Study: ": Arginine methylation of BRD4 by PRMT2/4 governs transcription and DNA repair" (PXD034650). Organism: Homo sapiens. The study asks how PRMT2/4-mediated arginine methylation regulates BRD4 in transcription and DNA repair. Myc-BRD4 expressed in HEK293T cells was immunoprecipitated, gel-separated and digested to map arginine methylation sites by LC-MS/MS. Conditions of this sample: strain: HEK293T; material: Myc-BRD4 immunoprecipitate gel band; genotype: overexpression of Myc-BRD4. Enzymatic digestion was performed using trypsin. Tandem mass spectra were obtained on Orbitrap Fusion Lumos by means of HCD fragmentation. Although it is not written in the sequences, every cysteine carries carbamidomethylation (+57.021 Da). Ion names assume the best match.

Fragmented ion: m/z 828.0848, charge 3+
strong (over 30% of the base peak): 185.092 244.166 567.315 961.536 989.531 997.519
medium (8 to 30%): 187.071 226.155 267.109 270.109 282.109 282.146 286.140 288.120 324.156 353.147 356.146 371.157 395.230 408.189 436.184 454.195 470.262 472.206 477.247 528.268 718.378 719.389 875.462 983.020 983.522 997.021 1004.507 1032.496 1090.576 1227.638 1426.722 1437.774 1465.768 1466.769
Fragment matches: 567.32: y_5 | 961.54: y_9 | 244.17: y_2 | 185.09: int PS | 997.52: y_18++ iso1 | 288.12: b_3 | 324.16: int EPP | 371.16: b_4-H2O | 997.02: y_18++ | 472.21: b_5-H2O | 187.07: b_2 | 477.25: int PIHE | 270.11: b_3-H2O | 282.15: int PPS | 1437.77: y_13 | 226.16: y_2-H2O | 267.11: int HE | 719.39: y_13++ | 470.26: y_4 | 1090.58: y_10 | 1227.64: y_11 | 395.23: int PPSL
Candidate: ADTTTPTT(fo)IDPIHEPPSLPPEPK
How sure: unlikely
Next best: ADTTTPT(fo)TIDPIHEPPSLPPEPK - unlikely
The peaks do not settle the modification site.
Measured neutral mass: 2481.233 Da